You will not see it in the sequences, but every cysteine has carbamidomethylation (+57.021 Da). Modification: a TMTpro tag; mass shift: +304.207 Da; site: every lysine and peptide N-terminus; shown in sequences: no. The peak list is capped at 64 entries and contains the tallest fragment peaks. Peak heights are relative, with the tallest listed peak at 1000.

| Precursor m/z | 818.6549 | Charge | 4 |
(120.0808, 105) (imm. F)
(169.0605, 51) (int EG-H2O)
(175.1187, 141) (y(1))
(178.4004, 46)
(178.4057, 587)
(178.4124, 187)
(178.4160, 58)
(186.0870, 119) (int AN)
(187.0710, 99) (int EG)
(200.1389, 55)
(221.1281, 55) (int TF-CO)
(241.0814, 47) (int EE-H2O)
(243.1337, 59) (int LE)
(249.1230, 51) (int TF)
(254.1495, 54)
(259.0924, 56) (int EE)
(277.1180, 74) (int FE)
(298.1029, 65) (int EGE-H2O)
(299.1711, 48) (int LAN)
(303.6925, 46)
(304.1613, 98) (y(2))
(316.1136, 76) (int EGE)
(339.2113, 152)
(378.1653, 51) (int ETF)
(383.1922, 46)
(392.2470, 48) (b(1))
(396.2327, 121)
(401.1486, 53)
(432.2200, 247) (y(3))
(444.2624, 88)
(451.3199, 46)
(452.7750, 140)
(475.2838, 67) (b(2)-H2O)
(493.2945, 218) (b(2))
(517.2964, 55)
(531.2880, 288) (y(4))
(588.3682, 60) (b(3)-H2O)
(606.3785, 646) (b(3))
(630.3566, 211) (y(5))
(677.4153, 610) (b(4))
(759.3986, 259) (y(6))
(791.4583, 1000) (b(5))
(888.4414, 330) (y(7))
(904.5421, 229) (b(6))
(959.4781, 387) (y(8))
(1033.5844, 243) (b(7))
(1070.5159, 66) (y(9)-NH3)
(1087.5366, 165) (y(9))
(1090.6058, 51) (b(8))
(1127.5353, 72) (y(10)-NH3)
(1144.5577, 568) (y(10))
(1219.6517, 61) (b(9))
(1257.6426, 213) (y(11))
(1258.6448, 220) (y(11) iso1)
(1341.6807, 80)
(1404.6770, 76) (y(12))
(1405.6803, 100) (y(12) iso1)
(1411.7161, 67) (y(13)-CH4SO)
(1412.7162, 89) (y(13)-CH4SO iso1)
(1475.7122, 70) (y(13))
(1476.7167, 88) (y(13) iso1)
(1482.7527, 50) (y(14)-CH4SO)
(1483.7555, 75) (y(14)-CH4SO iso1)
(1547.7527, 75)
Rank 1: STLANLEGEETFEAAM[Oxidation]LGQAEEVVQER
How sure: 99%
Theoretical neutral mass: 3270.5887 Da
Mass error: +0.6 ppm
Explained intensity: 81%
Cleavages seen: 22 of 26
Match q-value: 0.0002
From protein: T-complex protein 1 subunit alpha (TCP1, P17987)
Residues: 329-355
Organism: Homo sapiens
Measured neutral mass: 3270.590 Da
Termini: one end was not made by the enzyme
Order taken from the database: E10-A14

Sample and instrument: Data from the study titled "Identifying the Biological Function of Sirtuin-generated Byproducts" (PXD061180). Sample source (organism): Homo sapiens. The sample: strain: HCT116; material: cell lysate; extract: soluble fraction after 48-58 °C heat gradient; multiplexed treatments: water control, O-acetyl-ADP-ribose, ADP-ribose, nicotinamide, NAD, AMP (1 mM each). Cleavage enzyme: trypsin. Fragment spectra were generated by HCD and measured on Orbitrap Fusion Lumos.